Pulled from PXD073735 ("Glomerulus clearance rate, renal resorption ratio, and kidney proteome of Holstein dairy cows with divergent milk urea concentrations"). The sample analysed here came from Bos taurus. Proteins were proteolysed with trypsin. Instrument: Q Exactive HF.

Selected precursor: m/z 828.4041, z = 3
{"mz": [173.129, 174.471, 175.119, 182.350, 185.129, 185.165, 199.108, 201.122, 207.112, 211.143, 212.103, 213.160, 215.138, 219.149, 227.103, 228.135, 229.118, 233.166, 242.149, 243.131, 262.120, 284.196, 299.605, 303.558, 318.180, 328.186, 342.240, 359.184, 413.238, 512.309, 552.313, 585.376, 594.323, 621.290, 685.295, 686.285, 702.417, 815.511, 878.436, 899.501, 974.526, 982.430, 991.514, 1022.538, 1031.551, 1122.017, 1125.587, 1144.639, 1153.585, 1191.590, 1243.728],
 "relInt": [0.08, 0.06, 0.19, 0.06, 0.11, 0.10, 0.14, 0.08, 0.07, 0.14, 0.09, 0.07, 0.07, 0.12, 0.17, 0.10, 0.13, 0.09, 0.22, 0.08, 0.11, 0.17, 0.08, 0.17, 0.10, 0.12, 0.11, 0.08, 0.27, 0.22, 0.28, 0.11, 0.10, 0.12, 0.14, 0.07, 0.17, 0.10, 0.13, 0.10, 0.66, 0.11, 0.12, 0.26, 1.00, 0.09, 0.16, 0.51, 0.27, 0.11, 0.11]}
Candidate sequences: {"TLHEGM[+15.9949]PEAYNFDFITMKPIL": "90%"}
Molecular formula: C114H171N25O33S2
Monoisotopic mass: 2482.1913 Da
Mass error: -0.3 ppm
Intensity explained: 10%
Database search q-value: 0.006
Source protein: Phospholipase B-like 1 (PLBD1, Q9GL30)
Residues: 525-545
Taxon: Bos taurus
Observed mass: 2482.190 Da
Fragment annotation: b2 215.138, y3 342.240, b6 685.295, y6 702.417, y7 815.511, b9 982.430, y20 2+ 1191.590
Probable co-eluting peptide: ALVEVLGPYEPLLSR/2 at m/z 828.47, with y1 175.119, b2 185.129, b3 284.196, b4 413.238, b5 512.309, y5 585.376, y8 974.526, y9 1031.551, y10 1144.639